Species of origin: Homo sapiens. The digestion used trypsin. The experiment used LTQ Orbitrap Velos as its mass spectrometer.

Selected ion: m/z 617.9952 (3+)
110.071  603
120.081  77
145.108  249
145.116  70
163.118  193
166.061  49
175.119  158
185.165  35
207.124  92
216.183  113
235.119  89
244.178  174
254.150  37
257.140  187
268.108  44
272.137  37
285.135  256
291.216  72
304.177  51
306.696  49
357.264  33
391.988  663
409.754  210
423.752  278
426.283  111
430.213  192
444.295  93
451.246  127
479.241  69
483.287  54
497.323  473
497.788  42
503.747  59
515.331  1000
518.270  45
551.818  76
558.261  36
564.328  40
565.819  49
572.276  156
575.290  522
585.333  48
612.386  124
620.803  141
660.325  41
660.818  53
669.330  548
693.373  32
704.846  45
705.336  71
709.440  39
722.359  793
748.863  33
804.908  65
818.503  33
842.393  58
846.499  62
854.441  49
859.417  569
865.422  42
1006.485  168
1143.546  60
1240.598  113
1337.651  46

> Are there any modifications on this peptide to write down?
Modified: yes (an iTRAQ 4-plex tag on the N-terminus).

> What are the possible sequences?
1. (itraq4)-VLSAPPHFHFGQTNR: high

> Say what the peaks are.
110.071	imm H
120.081	imm F
175.119	y1
207.124	int(PH-CO)
216.183	a1
235.119	int(PH)
244.178	b1
257.140	int(HF-CO)
272.137	y2-NH3
285.135	int(HF)
357.264	b2
423.752	b7^2
426.283	b3-H2O
430.213	y7^2
444.295	b3
479.241	int(PPHF)
497.323	b4-H2O
503.747	y8^2
515.331	b4
518.270	y4
558.261	y5-NH3
565.819	b9^2
572.276	y9^2
575.290	y5
612.386	b5
620.803	y10^2
660.325	y11-H2O^2
660.818	y11-NH3^2
669.330	y11^2
704.846	y12^2
705.336	y6-NH3
709.440	b6
722.359	y6
804.908	y14^2
818.503	a7
842.393	y7-NH3
846.499	b7
859.417	y7
1006.485	y8
1143.546	y9
1240.598	y10
1337.651	y11

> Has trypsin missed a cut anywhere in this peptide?
Missed cleavages: none.

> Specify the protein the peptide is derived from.
Elongation factor 1-gamma (EEF1G, P26641), residues 31 to 45.

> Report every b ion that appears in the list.
b1, b2, b3, b4, b5, b6, b7 and b9.

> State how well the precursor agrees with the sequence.
The calculated value is m/z 617.9960, and the resulting error is -1.3 ppm.